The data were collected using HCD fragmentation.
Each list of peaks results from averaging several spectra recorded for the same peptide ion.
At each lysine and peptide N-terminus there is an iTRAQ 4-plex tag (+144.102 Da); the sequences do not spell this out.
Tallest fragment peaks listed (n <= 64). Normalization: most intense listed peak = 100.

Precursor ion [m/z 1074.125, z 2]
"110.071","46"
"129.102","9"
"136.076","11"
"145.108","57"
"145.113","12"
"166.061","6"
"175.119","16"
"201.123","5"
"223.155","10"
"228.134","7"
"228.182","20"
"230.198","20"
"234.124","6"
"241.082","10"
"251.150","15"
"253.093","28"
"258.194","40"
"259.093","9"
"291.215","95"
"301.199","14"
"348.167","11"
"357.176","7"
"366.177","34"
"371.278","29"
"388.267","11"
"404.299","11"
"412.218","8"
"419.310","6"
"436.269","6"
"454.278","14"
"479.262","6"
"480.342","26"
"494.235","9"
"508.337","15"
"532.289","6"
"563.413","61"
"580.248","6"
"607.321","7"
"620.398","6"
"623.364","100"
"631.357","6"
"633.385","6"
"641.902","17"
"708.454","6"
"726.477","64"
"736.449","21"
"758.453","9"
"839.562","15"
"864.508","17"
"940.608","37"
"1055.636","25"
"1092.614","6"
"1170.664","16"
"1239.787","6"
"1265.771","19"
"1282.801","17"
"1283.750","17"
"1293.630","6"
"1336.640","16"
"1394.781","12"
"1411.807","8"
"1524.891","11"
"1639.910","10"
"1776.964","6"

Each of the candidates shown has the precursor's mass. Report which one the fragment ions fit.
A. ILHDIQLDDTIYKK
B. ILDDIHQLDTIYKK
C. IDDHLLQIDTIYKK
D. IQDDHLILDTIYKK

Chosen: A (ILHDIQLDDTIYKK). Matched fragment ions of the b and y series: 19 for A, 10 for B, 8 for C and 8 for D.

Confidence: almost certain
What each peak is: 623.364 b4+, 291.215 y1+, 726.477 y3+, 563.413 y2+, 145.108 whole tag, 110.071 H immonium, 258.194 b1+, 940.608 y5+, 366.177 LHD internal, 371.278 b2+, 253.093 HD internal, 480.342 a3+, 1055.636 y6+, 736.449 b5+, 230.198 a1+, 1283.750 y8+, 864.508 b6+, 1170.664 y7+, 508.337 b3+, 251.150 LH internal, 839.562 y4+, 1394.781 y9-NH3+, 1524.891 y10+, 136.076 Y immonium, 223.155 LH-CO internal, 1639.910 y11+, 494.235 HDIQ internal, 1411.807 y9+, 357.176 DIQ internal, 436.269 YK internal, 1776.964 y12+, 479.262 LHDI internal, 708.454 a5+, 1092.614 b8+